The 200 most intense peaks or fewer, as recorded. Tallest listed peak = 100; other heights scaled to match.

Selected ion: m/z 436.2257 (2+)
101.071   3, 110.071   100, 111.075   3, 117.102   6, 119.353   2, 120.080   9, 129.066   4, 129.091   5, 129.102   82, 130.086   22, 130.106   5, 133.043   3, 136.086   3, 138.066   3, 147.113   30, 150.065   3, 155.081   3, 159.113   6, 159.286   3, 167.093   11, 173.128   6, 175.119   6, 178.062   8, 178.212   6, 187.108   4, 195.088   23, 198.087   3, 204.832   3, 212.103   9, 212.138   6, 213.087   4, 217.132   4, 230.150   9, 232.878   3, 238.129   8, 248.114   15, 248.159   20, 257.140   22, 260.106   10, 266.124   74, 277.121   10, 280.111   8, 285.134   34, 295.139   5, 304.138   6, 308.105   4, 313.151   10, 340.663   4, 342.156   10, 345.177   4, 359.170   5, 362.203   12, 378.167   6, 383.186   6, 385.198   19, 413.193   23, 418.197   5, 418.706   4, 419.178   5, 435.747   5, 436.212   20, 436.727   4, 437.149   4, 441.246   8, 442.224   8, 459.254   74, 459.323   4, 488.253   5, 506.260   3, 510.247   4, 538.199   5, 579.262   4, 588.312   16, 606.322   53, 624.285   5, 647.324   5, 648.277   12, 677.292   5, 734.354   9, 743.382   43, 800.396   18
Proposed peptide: AGHFPNTK
ID confidence: very high, 99%
Molecular formula: C39H58N12O11
Calculated monoisotopic mass: 870.4348 Da
Matched intensity: 78%
Observed mass: 870.437 Da
Order not shown by the fragments: none
Explained peaks:
- 101.07: a2+
- 110.07: immonium H
- 111.08: immonium H isotope
- 120.08: immonium F
- 129.07: b2+
- 129.10: y1-H2O+
- 130.09: y1-NH3+
- 130.11: y1-H2O+ isotope
- 147.11: y1+
- 167.09: internal GH-CO
- 195.09: internal GH
- 212.10: internal PN
- 230.15: y2-H2O+
- 238.13: a3+
- 248.11: b3-H2O+
- 248.16: y2+
- 257.14: internal HF-CO
- 266.12: b3+
- 285.13: internal HF
- 295.14: internal PNT-H2O
- 304.14: b6-NH3++
- 313.15: internal PNT
- 342.16: internal GHF
- 345.18: y3-NH3+
- 359.17: internal FPN
- 362.20: y3+
- 385.20: a4+
- 413.19: b4+
- 441.25: y4-H2O+
- 442.22: y4-NH3+
- 459.25: y4+
- 510.25: b5+
- 588.31: y5-H2O+
- 606.32: y5+
- 624.29: b6+
- 743.38: y6+
- 800.40: y7+

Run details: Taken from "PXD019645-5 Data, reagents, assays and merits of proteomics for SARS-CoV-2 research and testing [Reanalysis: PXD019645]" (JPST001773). Digest: trypsin. Instrument used: Orbitrap Fusion Lumos.